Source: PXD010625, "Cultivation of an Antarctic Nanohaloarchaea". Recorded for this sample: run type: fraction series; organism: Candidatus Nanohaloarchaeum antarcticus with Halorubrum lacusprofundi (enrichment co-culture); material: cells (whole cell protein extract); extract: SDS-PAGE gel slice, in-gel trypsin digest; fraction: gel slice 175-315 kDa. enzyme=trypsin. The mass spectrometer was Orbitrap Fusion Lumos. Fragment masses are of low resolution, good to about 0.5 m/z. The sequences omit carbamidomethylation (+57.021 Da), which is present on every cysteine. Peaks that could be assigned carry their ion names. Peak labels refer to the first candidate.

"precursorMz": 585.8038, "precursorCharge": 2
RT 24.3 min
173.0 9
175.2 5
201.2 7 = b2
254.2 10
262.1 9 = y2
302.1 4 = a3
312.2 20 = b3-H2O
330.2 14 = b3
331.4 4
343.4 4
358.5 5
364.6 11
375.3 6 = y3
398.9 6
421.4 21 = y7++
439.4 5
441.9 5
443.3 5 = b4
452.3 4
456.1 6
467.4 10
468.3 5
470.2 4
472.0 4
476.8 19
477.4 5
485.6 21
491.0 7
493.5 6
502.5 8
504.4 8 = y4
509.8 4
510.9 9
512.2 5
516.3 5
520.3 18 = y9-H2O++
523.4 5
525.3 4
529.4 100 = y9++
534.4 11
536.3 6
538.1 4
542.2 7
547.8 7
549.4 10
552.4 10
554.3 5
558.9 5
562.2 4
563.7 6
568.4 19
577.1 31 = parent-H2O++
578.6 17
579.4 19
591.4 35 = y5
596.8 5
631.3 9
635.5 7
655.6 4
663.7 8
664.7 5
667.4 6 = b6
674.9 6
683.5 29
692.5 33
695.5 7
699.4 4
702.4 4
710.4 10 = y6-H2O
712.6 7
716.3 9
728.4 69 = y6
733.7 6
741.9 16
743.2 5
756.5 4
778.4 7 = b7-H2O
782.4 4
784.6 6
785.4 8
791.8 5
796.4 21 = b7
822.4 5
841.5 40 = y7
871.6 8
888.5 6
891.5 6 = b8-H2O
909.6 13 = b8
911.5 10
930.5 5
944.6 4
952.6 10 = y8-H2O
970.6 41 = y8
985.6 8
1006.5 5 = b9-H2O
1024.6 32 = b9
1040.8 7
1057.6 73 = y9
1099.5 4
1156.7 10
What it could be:
1. ISELHSELDK: 0.99
Elemental formula: C50H83N13O19
Matched intensity: 51%
Bonds covered: 9 of 9
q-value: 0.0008